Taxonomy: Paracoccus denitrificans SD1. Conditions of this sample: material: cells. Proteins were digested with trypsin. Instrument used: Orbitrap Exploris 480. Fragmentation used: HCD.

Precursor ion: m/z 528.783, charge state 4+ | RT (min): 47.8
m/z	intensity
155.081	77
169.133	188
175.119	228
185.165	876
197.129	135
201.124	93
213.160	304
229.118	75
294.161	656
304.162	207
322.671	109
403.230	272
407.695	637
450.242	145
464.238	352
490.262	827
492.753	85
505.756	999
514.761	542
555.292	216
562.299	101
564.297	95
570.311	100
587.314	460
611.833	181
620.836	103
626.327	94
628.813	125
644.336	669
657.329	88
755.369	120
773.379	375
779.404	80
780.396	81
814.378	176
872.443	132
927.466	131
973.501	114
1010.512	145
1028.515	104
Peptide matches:
  IVPVHEVHDLTVEGPSVER	99%
Elemental formula: C93H150N26O30 | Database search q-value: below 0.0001 | Source protein: Acetolactate synthase small subunit (Pden_2170, A1B418) | Organism: Paracoccus denitrificans | Order not shown by the fragments: I1-V2, P3-L10
Peak assignments:
155.081	77	int. GP
169.133	188	int. VP-CO
175.119	228	y1
185.165	876	a2
197.129	135	int. VP
201.124	93	int. TV
213.160	304	b2
229.118	75	int. EV
294.161	656	y5^2
304.162	207	y2
322.671	109	y6^2
403.230	272	y3
407.695	637	n/a
450.242	145	n/a
464.238	352	n/a
490.262	827	y4
492.753	85	n/a
505.756	999	n/a
514.761	542	n/a
555.292	216	n/a
562.299	101	int. PVHEV
564.297	95	n/a
570.311	100	b10^2
587.314	460	y5
611.833	181	b11-H2O^2
620.836	103	b11^2
626.327	94	y6-H2O
628.813	125	n/a
644.336	669	y6
657.329	88	n/a
755.369	120	y7-H2O
773.379	375	y7
779.404	80	n/a
780.396	81	n/a
814.378	176	n/a
872.443	132	y8
927.466	131	n/a
973.501	114	y9
1010.512	145	n/a
1028.515	104	n/a